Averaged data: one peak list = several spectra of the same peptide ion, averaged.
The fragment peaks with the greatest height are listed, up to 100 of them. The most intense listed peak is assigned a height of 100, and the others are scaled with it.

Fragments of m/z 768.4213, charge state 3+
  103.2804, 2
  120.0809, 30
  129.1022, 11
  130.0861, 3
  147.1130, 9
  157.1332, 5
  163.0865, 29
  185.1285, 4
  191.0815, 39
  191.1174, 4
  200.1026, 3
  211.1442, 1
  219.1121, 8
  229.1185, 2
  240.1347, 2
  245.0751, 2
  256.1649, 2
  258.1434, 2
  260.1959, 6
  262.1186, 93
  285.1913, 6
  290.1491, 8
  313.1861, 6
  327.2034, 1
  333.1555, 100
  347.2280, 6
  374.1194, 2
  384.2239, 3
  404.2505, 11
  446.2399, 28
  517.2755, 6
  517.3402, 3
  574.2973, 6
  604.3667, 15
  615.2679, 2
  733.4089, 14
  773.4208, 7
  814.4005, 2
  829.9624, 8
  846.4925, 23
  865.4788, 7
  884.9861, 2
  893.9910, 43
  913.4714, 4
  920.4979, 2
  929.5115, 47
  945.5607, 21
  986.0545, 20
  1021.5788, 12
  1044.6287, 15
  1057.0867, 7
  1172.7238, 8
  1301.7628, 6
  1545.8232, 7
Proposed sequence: [Carbamyl]-FAALAGAIDEEKVVLESLGSIK [near certain]
Molecular formula: C103H171N25O34; Intensity explained: 87%; Cleavages seen: 19 of 21; From protein: Delta-aminolevulinic acid dehydratase (hemB, P0ACB2); Position in protein: 281-302; Taxon: Escherichia coli; Stretches of unproven order: D9-E10, S17-L18
Matched peaks: 147.1130 y(1) | 260.1959 y(2) | 347.2280 y(3) | 404.2505 y(4) | 604.3667 y(6) | 733.4089 y(7) | 846.4925 y(8) | 945.5607 y(9) | 1044.6287 y(10) | 1172.7238 y(11) | 1301.7628 y(12) | 1545.8232 y(14) | 773.4208 y(14)++ | 829.9624 y(15)++ | 865.4788 y(16)++ | 929.5115 y(18)++ | 986.0545 y(19)++ | 1021.5788 y(20)++ | 1057.0867 y(21)++ | 191.0815 b(1) | 262.1186 b(2) | 333.1555 b(3) | 446.2399 b(4) | 517.2755 b(5) | 574.2973 b(6) | 129.1022 y(1)-H2O | 130.0861 y(1)-NH3 | 920.4979 y(18)-H2O++ | 163.0865 a(1) | 157.1332 internal AL-CO | 185.1285 internal AL | 200.1026 internal AGA | 229.1185 internal ID | 240.1347 internal EK-H2O | 245.0751 internal DE | 256.1649 internal AAL | 258.1434 internal EK | 313.1861 internal ALAG | 327.2034 internal AALA | 374.1194 internal DEE | 120.0809 imm. F

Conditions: In terms of species, the sample is from Escherichia coli. Ions fragmented via HCD.